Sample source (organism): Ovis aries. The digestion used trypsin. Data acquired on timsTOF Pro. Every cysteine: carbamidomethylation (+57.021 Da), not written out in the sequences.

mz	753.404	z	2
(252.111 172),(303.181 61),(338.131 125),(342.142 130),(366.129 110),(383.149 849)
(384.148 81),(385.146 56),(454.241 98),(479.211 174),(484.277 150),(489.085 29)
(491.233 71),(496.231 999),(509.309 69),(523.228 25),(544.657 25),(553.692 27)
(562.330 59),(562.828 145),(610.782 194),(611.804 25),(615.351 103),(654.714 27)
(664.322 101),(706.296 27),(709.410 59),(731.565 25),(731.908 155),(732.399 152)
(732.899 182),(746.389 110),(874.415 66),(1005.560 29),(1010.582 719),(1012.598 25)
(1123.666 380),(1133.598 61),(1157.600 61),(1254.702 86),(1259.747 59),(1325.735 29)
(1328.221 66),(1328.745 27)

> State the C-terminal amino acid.
R, that is, arginine.

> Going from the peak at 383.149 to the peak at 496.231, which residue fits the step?
Taking the difference yields 113.082, in agreement with leucine or isoleucine (L/I), residue mass 113.084.

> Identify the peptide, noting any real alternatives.
[Carbamyl]-HAMLPANLIQAQR (prob. 90%)

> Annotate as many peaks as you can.
- 252.111: b2
- 303.181: y2
- 383.149: b3
- 496.231: b4
- 509.309: PANLI internal
- 562.330: y10^2
- 615.351: y5
- 664.322: b6
- 874.415: b8-17
- 1010.582: y9
- 1123.666: y10
- 1254.702: y11
- 1325.735: y12

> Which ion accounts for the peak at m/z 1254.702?
That peak, m/z 1254.702, is y11: the last 11 residues (MLPANLIQAQR), charge 1+.

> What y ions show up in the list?
y2, y5, y9, y10, y11 and y12.